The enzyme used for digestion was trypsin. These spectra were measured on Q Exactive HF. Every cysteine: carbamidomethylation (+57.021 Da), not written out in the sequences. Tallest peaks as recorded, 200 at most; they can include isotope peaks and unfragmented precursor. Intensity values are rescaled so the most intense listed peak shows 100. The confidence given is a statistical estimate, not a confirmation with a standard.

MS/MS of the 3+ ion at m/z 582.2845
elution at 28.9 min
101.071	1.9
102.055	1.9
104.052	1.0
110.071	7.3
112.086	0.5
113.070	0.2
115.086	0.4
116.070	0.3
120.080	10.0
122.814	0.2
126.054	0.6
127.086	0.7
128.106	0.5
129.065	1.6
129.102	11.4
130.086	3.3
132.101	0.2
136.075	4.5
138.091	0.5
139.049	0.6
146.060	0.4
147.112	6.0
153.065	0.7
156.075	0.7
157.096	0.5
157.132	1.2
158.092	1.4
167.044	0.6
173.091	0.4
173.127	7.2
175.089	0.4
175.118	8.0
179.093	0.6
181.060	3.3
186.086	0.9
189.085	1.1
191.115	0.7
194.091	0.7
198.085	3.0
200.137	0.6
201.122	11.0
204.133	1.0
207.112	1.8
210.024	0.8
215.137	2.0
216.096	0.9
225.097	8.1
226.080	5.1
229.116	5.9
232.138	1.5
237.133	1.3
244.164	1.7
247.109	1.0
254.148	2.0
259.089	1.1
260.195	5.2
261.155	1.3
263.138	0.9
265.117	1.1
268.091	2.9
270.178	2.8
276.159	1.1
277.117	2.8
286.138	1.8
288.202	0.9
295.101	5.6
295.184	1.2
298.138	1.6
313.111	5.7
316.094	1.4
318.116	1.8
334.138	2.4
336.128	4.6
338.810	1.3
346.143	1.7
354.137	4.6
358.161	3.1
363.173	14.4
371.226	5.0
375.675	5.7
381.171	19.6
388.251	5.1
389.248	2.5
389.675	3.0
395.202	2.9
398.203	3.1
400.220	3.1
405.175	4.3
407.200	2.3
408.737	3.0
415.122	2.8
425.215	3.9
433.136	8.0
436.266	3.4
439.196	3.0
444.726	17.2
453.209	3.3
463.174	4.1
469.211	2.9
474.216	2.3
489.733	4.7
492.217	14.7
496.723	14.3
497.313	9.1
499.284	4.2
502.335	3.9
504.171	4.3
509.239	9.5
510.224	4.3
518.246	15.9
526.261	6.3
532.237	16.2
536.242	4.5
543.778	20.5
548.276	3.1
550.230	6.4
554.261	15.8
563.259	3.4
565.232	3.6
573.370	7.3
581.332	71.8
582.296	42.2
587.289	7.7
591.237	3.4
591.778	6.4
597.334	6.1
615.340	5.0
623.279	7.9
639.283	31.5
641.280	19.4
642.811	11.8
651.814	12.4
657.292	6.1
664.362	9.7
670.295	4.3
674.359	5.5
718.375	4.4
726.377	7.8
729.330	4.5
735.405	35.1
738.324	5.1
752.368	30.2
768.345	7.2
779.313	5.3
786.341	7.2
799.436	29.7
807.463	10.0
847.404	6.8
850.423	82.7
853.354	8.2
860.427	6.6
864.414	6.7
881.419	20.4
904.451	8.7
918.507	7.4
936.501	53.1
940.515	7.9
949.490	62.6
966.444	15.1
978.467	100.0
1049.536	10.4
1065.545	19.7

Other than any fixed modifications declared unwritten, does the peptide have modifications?
No, there is none to report.

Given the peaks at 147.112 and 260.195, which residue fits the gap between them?
They sit 113.083 apart, and that matches leucine or isoleucine (L/I) (residue mass 113.084).

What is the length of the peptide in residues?
The peptide is 15 residues long.

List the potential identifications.
QNSIESHVDAFEQLK, 99%

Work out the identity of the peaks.
a1 = 101.071 | Imm-E = 102.055 | Imm-H = 110.071 | Imm-F = 120.080 | y1-H2O = 129.102 | y1-NH3 = 130.086 | y1 = 147.112 | b2-H2O = 225.097 | b2-NH3 = 226.080 | y2 = 260.195 | int. VDA = 286.138 | b3-NH3 = 313.111 | int. DAF = 334.138 | int. ESH-H2O = 336.128 | int. ESH = 354.137 | y3-NH3 = 371.226 | y3 = 388.251 | b7-H2O^2 = 389.675 | int. FEQ = 405.175 | b4-H2O = 425.215 | b9-H2O^2 = 496.723 | y4-H2O = 499.284 | b10-H2O^2 = 532.237 | y9^2 = 543.778 | y10^2 = 587.289 | b6-H2O = 641.280 | y11-H2O^2 = 642.811 | y11^2 = 651.814 | y5 = 664.362 | b12-H2O^2 = 670.295 | y6-NH3 = 718.375 | y7 = 850.423 | y8 = 949.490

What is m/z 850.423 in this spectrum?
The annotation at m/z 850.423 is y7, which stands for the last 7 residues (DAFEQLK), charge 1+.

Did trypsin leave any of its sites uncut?
It has none.

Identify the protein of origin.
Glutamine amidotransferase type-2 domain-containing protein (PPAR00522_LOCUS19650, A0A7S0VRE8, Polytomella parva), residues 1638 to 1652; the same sequence is also encoded elsewhere (other genes: 2).

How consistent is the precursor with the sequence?
The expected m/z is 582.2882, making the error -6.4 ppm.